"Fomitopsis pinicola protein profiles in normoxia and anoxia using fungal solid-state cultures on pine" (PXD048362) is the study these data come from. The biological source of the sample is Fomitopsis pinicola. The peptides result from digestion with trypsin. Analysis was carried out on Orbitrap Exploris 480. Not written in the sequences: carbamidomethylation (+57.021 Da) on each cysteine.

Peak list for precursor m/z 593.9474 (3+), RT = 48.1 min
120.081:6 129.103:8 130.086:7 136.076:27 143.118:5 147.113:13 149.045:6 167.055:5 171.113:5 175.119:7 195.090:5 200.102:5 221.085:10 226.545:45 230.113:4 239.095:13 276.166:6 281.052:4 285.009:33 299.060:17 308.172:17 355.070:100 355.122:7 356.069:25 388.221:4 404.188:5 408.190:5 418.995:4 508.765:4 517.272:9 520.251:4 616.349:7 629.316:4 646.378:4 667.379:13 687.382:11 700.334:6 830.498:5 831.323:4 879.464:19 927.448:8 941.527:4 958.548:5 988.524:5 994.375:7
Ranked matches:
* ENASHEYYVAVLNDR 90%
Formula: C77H114N22O27; Share of listed intensity explained: 15%; Backbone bonds with an ion: 7 of 14; Residues whose order the peaks leave open: E1-Y7, N13-D14
Matched peaks: 175.12 -> y1 | 404.19 -> y3 | 517.27 -> y4 | 616.35 -> y5 | 687.38 -> y6 | 831.32 -> b7 | 994.38 -> b8 | 136.08 -> imm Y